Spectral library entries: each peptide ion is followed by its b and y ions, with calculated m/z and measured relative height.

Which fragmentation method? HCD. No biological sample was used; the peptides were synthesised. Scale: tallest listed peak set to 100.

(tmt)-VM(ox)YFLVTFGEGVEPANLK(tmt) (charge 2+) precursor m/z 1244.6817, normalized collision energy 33
329.239 (28) = b1, 376.276 (42) = y1, 476.274 (14) = b2, 489.360 (20) = y2, 603.403 (21) = y3,
639.337 (14) = b3, 674.440 (3) = y4, 771.493 (100) = y5, 786.406 (25) = b4, 899.490 (32) = b5,
900.535 (30) = y6, 998.558 (34) = b6, 1056.625 (25) = y8, 1099.606 (14) = b7, 1185.668 (4) = y9,
1242.689 (27) = y10, 1303.696 (3) = b9, 1389.758 (14) = y11, 1432.738 (4) = b10, 1490.805 (25) = y12,
1588.828 (4) = b12, 1589.874 (10) = y13, 1717.871 (3) = b13

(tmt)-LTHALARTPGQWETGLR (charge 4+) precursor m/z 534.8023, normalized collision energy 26
175.119 (19) = y1, 223.640 (3) = y4^2+, 288.203 (2) = y2, 291.184 (93) = b3^2+, 326.703 (37) = b4^2+,
331.545 (2) = b7^3+, 343.254 (12) = b1, 345.224 (17) = y3, 381.201 (3) = y6^2+, 383.245 (8) = b5^2+,
416.586 (5) = b10^3+, 418.763 (2) = b6^2+, 444.302 (51) = b2, 446.272 (64) = y4, 459.272 (17) = b11^3+,
496.814 (5) = b7^2+, 521.298 (7) = b12^3+, 547.338 (5) = b8^2+, 564.312 (5) = b13^3+, 564.969 (7) = y15^3+,
575.315 (51) = y5, 581.361 (22) = b3, 598.652 (2) = y16^3+, 624.375 (29) = b10^2+, 650.841 (5) = y11^2+,
652.398 (7) = b4, 686.360 (49) = y12^2+, 688.404 (100) = b11^2+, 742.902 (92) = y13^2+, 761.394 (34) = y6,
778.421 (85) = y14^2+, 781.444 (20) = b12^2+, 845.965 (5) = b13^2+, 846.950 (3) = y15^2+, 889.453 (2) = y7,
925.000 (3) = b15^2+, 946.474 (2) = y8, 1043.527 (7) = y9, 1144.575 (3) = y10

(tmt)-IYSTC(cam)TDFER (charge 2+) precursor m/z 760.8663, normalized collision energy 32
175.119 (71) = y1, 304.162 (4) = y2, 343.254 (56) = b1, 451.230 (100) = y3, 506.318 (25) = b2,
566.257 (4) = y4, 593.350 (16) = b3, 667.305 (5) = y5, 694.397 (20) = b4, 827.335 (6) = y6,
854.428 (12) = b5, 928.383 (10) = y7, 955.476 (8) = b6, 1015.415 (26) = y8, 1070.503 (82) = b7,
1178.478 (76) = y9, 1217.571 (8) = b8, 1346.614 (18) = b9

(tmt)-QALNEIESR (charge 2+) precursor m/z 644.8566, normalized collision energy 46
175.119 (63) = y1, 262.151 (100) = y2, 358.229 (76) = b1, 391.194 (9) = y3, 429.266 (78) = b2,
504.278 (20) = y4, 542.350 (44) = b3, 633.320 (5) = y5, 656.393 (62) = b4, 747.363 (6) = y6,
785.435 (42) = b5, 860.447 (5) = y7, 898.520 (2) = b6, 931.484 (9) = y8

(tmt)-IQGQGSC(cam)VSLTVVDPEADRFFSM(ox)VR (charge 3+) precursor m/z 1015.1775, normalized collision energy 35
175.119 (18) = y1, 274.187 (3) = y2, 343.254 (23) = b1, 471.313 (15) = b2, 479.750 (13) = y7^2+,
528.334 (5) = b3, 572.782 (5) = y9^2+, 655.323 (2) = y5, 656.393 (11) = b4, 685.830 (100) = y11^2+,
713.414 (7) = b5, 800.446 (10) = b6, 802.392 (2) = y6, 958.493 (2) = y7, 960.477 (13) = b7,
1042.528 (2) = y18^2+, 1059.545 (20) = b8, 1146.578 (11) = b9, 1194.570 (2) = y21^2+, 1259.661 (7) = b10,
1312.155 (2) = b22^2+, 1351.139 (3) = y24^2+, 1360.709 (7) = b11, 1370.652 (5) = y11, 1435.207 (3) = b24^2+,
1459.778 (3) = b12, 1558.846 (3) = b13, 1673.873 (34) = b14

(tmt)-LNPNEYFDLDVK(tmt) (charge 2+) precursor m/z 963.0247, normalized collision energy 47
343.254 (100) = b1, 376.276 (60) = y1, 457.297 (73) = b2, 475.344 (62) = y2, 554.350 (6) = b3,
590.371 (9) = y3, 668.393 (10) = b4, 703.455 (10) = y4, 797.435 (10) = b5, 818.482 (3) = y5,
960.499 (2) = b6, 965.551 (2) = y6, 1128.614 (1) = y7, 1222.594 (2) = b8

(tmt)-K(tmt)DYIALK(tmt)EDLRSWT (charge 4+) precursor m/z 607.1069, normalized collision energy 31
120.066 (2) = y1, 294.218 (4) = b1^2+, 351.731 (49) = b2^2+, 433.263 (6) = b3^2+, 489.805 (4) = b4^2+,
507.332 (2) = b7^3+, 525.323 (4) = b5^2+, 550.346 (5) = b8^3+, 588.689 (100) = b9^3+, 626.383 (3) = b10^3+,
632.348 (1) = y8^2+, 662.362 (38) = y5, 724.409 (6) = y10^2+, 780.951 (3) = y11^2+, 862.483 (21) = y12^2+,
919.996 (2) = y13^2+

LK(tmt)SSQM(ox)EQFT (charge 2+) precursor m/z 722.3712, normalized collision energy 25
120.066 (2) = y1, 267.134 (16) = y2, 395.193 (8) = y3, 460.757 (7) = b6^2+, 471.349 (27) = b2,
524.235 (4) = y4, 525.279 (19) = b7^2+, 558.381 (6) = b3, 589.308 (100) = b8^2+, 662.842 (98) = b9^2+,
671.271 (5) = y5, 773.472 (21) = b5, 799.329 (2) = y6, 886.361 (1) = y7, 920.507 (17) = b6,
973.393 (5) = y8, 1049.550 (25) = b7, 1177.608 (15) = b8

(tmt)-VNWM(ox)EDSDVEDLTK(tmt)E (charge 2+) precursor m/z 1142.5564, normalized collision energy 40
329.239 (79) = b1, 443.282 (100) = b2, 505.318 (49) = y2, 606.366 (43) = y3, 629.361 (36) = b3,
719.450 (56) = y4, 776.396 (2) = b4, 834.477 (20) = y5, 963.520 (11) = y6, 1020.466 (2) = b6,
1062.588 (16) = y7, 1177.615 (5) = y8, 1222.525 (2) = b8, 1264.647 (9) = y9, 1379.674 (2) = y10

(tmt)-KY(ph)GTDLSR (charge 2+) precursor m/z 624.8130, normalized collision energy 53
175.119 (100) = y1, 262.151 (18) = y2, 375.235 (56) = y3, 490.262 (9) = y4, 601.295 (8) = b2,
658.316 (5) = b3, 874.391 (8) = b5

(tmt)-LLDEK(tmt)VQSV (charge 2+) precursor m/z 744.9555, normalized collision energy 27
118.086 (1) = y1, 333.177 (4) = y3, 343.254 (40) = b1, 456.338 (20) = b2, 529.337 (22) = b5^2+,
571.365 (81) = b3, 578.871 (47) = b6^2+, 642.900 (100) = b7^2+, 686.416 (56) = b8^2+, 700.408 (13) = b4,
789.503 (12) = y5, 918.546 (43) = y6, 1033.573 (11) = y7, 1146.657 (16) = y8, 1156.734 (3) = b6

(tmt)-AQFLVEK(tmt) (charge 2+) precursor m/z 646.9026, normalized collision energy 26
301.207 (93) = b1, 376.276 (100) = y1, 429.266 (83) = b2, 505.318 (82) = y2, 576.334 (66) = b3,
604.387 (88) = y3, 689.418 (88) = b4, 717.471 (59) = y4, 788.487 (57) = b5, 864.539 (48) = y5,
917.529 (72) = b6, 992.598 (55) = y6

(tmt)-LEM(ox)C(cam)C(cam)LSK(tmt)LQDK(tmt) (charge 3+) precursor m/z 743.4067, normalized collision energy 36
343.254 (34) = b1, 376.276 (100) = y1, 472.297 (41) = b2, 491.303 (22) = y2, 545.355 (14) = y5^2+,
588.871 (17) = y6^2+, 619.361 (34) = y3, 645.413 (8) = y7^2+, 725.429 (23) = y8^2+, 732.445 (30) = y4,
748.887 (9) = b8^2+, 779.363 (2) = b4, 805.444 (25) = y9^2+, 869.459 (6) = b10^2+, 878.962 (4) = y10^2+,
926.972 (19) = b11^2+, 939.394 (3) = b5, 943.483 (5) = y11^2+, 1052.478 (2) = b6, 1089.703 (5) = y5,
1139.510 (2) = b7, 1176.735 (10) = y6

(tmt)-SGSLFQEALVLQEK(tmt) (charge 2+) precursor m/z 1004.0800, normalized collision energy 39
317.202 (21) = b1, 374.224 (10) = b2, 376.276 (100) = y1, 461.256 (62) = b3, 505.318 (42) = y2,
574.340 (53) = b4, 633.377 (41) = y3, 721.408 (47) = b5, 746.461 (54) = y4, 845.529 (38) = y5,
849.467 (36) = b6, 958.613 (18) = y6, 978.509 (50) = b7, 1029.651 (21) = y7, 1049.547 (61) = b8,
1158.693 (17) = y8, 1162.631 (55) = b9, 1261.699 (39) = b10, 1286.752 (9) = y9, 1374.783 (11) = b11,
1433.820 (13) = y10